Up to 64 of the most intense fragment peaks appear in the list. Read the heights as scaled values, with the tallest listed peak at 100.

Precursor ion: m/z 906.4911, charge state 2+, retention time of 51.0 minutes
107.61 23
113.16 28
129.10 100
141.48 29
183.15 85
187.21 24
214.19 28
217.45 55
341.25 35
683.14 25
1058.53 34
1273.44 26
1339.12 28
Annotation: [(129.10, "y1-H2O"), (341.25, "b3"), (1058.53, "y9"), (214.19, "a2")]
Putative peptide: KIVPNTTPLEEIESNK
Probability: 60%
Not ruled out: anything else - 40%
Precursor neutral mass: 1810.968 Da

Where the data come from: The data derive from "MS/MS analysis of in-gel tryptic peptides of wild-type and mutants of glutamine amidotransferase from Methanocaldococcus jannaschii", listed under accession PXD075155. Origin (species): Methanocaldococcus jannaschii. Sample details: material: purified recombinant glutamine amidotransferase, in-gel tryptic peptides; genotype: D110N substitution. Enzyme: trypsin. These spectra were measured on Q Exactive HF.